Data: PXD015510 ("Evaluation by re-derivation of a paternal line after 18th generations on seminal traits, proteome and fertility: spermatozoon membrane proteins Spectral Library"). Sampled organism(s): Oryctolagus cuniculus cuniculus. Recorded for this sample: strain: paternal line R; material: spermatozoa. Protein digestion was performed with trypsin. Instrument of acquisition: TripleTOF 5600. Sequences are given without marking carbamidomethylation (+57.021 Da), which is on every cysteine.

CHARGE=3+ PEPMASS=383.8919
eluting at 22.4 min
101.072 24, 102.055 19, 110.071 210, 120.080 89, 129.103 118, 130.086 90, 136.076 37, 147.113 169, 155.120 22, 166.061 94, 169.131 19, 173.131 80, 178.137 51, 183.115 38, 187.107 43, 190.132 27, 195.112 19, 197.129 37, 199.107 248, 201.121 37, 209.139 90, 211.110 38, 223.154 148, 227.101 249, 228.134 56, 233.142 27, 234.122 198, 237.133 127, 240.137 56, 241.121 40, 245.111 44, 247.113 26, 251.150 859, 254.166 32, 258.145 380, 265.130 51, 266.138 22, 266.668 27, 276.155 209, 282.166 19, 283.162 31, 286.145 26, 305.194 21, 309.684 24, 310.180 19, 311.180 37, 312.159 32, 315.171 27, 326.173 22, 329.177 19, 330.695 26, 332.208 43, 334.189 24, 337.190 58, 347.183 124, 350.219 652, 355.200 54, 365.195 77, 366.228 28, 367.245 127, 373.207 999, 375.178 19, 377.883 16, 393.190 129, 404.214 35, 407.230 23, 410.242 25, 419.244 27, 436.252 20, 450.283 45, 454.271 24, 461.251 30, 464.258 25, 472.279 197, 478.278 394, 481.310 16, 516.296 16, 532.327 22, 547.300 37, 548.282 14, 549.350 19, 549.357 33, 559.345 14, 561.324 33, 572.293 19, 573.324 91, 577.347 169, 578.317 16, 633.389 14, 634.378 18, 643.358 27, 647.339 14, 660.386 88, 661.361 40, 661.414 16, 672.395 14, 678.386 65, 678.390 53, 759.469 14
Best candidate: LHVQVTVPEK (0.99)
Error: -1.3 ppm
Explained intensity: 72%
Bond coverage: 8 of 9
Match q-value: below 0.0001
Protein match: Disintegrin and metalloproteinase domain-containing protein 2 (ADAM2, Q28660)
Neutral mass: 1148.654 Da
Peak assignments: 373.21 (y3) | 251.15 (b2) | 350.22 (b3) | 478.28 (b4) | 258.15 (y2-H2O) | 227.10 (int PE) | 199.11 (int PE-CO) | 110.07 (imm(H)) | 276.16 (y2) | 472.28 (y4) | 577.35 (b5) | 147.11 (y1) | 223.15 (a2) | 237.13 (int HV) | 129.10 (y1-H2O) | 573.32 (y5) | 209.14 (int HV-CO) | 130.09 (y1-NH3) | 660.39 (b6-H2O) | 365.20 (int HVQ) | 228.13 (int VQ) | 355.20 (y3-H2O) | 678.39 (b6) | 450.28 (a4) | 332.21 (b3-H2O) | 187.11 (y3++) | 661.36 (b6-NH3) | 197.13 (int VP) | 461.25 (b4-NH3) | 233.14 (b2-H2O) | 330.70 (b6-H2O++) | 454.27 (y4-H2O) | 101.07 (imm(Q)) | 326.17 (int VPE) | 549.35 (a5) | 102.06 (imm(E)) | 377.88 (prec-H2O+++) | 672.40 (y6)